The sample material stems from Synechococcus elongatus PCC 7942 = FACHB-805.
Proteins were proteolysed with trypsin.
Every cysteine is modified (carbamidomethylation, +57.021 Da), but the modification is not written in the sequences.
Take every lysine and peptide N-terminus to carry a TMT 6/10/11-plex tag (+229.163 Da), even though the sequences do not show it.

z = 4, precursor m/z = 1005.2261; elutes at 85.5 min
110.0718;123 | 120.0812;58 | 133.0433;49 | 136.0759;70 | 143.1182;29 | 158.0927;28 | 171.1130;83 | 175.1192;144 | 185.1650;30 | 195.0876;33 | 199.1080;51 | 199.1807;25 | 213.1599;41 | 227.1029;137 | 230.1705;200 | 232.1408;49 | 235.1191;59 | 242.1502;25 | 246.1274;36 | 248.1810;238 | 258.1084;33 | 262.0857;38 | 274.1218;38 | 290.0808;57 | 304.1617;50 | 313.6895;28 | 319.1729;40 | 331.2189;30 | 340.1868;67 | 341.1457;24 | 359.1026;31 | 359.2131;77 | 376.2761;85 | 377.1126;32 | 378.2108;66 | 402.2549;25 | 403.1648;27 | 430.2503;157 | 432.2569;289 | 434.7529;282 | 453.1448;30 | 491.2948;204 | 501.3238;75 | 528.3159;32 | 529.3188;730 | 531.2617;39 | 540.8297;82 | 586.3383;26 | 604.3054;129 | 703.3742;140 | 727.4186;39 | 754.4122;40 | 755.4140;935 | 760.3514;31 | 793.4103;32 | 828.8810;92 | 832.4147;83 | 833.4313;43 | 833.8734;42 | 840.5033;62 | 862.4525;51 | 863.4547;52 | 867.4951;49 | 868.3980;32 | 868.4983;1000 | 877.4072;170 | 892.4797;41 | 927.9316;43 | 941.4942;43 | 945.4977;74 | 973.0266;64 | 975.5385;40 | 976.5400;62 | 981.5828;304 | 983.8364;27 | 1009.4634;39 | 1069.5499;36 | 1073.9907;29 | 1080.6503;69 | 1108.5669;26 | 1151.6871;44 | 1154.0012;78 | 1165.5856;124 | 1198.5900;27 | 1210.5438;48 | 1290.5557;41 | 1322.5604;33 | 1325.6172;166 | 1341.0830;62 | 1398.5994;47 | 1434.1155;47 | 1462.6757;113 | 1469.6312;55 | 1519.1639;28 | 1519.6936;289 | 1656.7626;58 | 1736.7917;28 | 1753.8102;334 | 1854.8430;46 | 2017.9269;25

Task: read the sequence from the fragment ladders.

The precursor has m/z 1005.2261 and charge 4+, which gives a neutral mass of 4016.875 Da.

Start at 19.018 (water plus a proton) and follow the y series from the C-terminus:
y1 175.1192: +156.1014 = R
y2 232.1408: +57.0216 = G
y3 319.1729: +87.0321 = S
y4 432.2569: +113.0840 = L/I
y6 604.3054: +172.0485 = maybe D + G; order not shown
y7 703.3742: +99.0688 = V
y8 832.4147: +129.0405 = E
y9 945.4977: +113.0830 = L/I
y10 1108.5669: +163.0692 = Y
y11 1165.5856: +57.0187 = G
y12 1325.6172: +160.0316 = C(+57.02)
y13 1462.6757: +137.0585 = H
y14 1519.6936: +57.0179 = G
y15 1656.7626: +137.0690 = H
y16 1753.8102: +97.0476 = P
y17 1854.8430: +101.0328 = T
Interval from the last y ion to the full peptide (MH+): 2163.04 = a stretch of undetermined residues

b ladder (N-terminus first), start = proton (1.007):
b1 359.2131: +358.2058 = E with the terminal +229.16
b2 430.2503: +71.0372 = A
b3 529.3188: +99.0685 = V
b5 755.4140: +226.0952 = maybe E + P; order not shown
b6 868.4983: +113.0843 = L/I
b7 981.5828: +113.0845 = L/I
b8 1080.6503: +99.0675 = V
b9 1151.6871: +71.0368 = A

From b 1151.6871, y 1854.8430 and the neutral mass: 1012.36 = a stretch of undetermined residues

Putting the steps together: EAV[gap 226.0952]LLVA[gap 1012.36]TPHGHCGYLEV[gap 172.0485]LSGR. This is not a full sequence. L stands for leucine or isoleucine, which have the same mass.

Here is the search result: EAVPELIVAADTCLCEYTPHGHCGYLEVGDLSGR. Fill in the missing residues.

PE accounts for the 226.0952 gap (calc. 226.095).
ADTC(cam)LC(cam)EY accounts for the 1012.36 gap (calc. 1012.363).
GD accounts for the 172.0485 gap (calc. 172.048).
Calculated mass 4016.891 Da; observed 4016.875 Da.

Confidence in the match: 99%
Peak annotations:
m/z 868.4983: b6
m/z 755.4140: b5
m/z 529.3188: b3
m/z 1753.8102: y16
m/z 981.5828: b7
m/z 432.2569: y4
m/z 1519.6936: y14
m/z 230.1705: tag ion
m/z 877.4072: y16++
m/z 1325.6172: y12
m/z 430.2503: b2
m/z 175.1192: y1
m/z 703.3742: y7
m/z 227.1029: int PE
m/z 604.3054: y6
m/z 1165.5856: y11
m/z 110.0718: Imm-H
m/z 1462.6757: y13
m/z 828.8810: y15++
m/z 832.4147: y8
m/z 171.1130: int AV
m/z 1154.0012: y20++
m/z 359.2131: b1
m/z 501.3238: a3
m/z 945.4977: y9
m/z 136.0759: Imm-Y
m/z 1080.6503: b8
m/z 340.1868: int PEL
m/z 840.5033: a6
m/z 1341.0830: y23++
m/z 235.1191: int PH
m/z 1656.7626: y15
m/z 290.0808: int CE
m/z 1469.6312: y26++
m/z 199.1080: int TP
m/z 133.0433: Imm-C(cam)
m/z 232.1408: y2
m/z 1210.5438: y21++
m/z 1398.5994: y24++
m/z 1434.1155: y25++
m/z 1854.8430: y17
m/z 1151.6871: b9
m/z 927.9316: y17++
m/z 1290.5557: y22++
m/z 213.1599: int IV
m/z 319.1729: y3
m/z 727.4186: a5
m/z 1009.4634: y18++
m/z 274.1218: int CL
m/z 262.0857: int TC
m/z 246.1274: int CL-CO
m/z 258.1084: int AAD
m/z 195.0876: int HG
m/z 377.1126: int DTC
m/z 868.3980: y16-H2O++
m/z 760.3514: y14++
m/z 359.1026: int DTC-H2O
m/z 185.1650: int IV-CO
m/z 453.1448: int CEY
m/z 331.2189: a1
m/z 1073.9907: y19++
m/z 143.1182: int AV-CO
m/z 1519.1639: y27++
m/z 158.0927: y1-NH3
m/z 1736.7917: y16-NH3
m/z 403.1648: int LCE
m/z 1108.5669: y10
m/z 2017.9269: y18
m/z 242.1502: int VAA
m/z 402.2549: a2